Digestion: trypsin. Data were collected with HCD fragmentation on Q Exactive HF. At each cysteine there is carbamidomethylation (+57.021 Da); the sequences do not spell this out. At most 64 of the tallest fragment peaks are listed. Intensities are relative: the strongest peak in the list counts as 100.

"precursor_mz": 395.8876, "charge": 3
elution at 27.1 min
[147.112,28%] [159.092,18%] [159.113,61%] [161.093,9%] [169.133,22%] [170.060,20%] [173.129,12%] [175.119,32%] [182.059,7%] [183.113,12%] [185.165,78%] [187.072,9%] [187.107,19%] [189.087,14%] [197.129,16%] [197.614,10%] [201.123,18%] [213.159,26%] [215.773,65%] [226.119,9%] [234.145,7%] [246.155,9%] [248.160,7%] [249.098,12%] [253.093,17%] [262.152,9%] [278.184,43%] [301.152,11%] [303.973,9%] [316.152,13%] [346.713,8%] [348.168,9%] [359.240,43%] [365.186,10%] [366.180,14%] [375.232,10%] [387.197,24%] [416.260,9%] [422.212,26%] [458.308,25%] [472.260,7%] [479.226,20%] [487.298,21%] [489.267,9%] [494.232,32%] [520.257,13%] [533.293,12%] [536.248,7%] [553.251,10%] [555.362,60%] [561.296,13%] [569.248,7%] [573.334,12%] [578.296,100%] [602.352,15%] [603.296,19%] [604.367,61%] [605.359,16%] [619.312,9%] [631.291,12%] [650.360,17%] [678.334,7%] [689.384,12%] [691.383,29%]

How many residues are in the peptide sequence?
10 residues in total.

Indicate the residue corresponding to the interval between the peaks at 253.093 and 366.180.
The gap is 113.087, which matches leucine or isoleucine (L/I), residue mass 113.084.

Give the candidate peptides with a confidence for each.
HDLQHPVIAR
ID confidence: 0.99
Other candidates: none found

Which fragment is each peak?
y1 = 175.119 | y2 = 246.155 | y3 = 359.240 | y4 = 458.308 | y5 = 555.362 | y5^2+ = 278.184 | y6^2+ = 346.713 | b2 = 253.093 | b3 = 366.180 | b4 = 494.232 | b5 = 631.291 | b5^2+ = 316.152 | b3-H2O = 348.168 | a5 = 603.296

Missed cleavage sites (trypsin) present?
There are none.